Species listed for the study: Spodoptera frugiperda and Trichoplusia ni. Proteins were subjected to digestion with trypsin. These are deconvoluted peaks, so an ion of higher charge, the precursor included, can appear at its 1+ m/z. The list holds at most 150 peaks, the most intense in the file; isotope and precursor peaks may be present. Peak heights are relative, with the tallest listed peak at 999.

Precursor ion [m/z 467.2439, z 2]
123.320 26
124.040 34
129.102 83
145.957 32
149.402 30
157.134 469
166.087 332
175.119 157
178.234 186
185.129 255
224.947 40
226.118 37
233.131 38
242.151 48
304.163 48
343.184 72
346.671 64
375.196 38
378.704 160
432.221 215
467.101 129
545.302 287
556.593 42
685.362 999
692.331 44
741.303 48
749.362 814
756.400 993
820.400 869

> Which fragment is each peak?
157.13 → a2
175.12 → y1
185.13 → b2
242.15 → b3
304.16 → y2
346.67 → y5++
432.22 → y3
545.30 → y4
685.36 → y6-CH4SO
749.36 → y6
756.40 → y7-CH4SO
820.40 → y7

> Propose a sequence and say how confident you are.
IAGM(ox)LQER
Reliability: confident, 99%
Competing matches: n/a

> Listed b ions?
b2 and b3.

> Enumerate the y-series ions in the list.
y1, y2, y3, y4, y5, y6 and y7.

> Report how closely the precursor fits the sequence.
Error in ppm: -1.8 (calculated m/z 467.2448).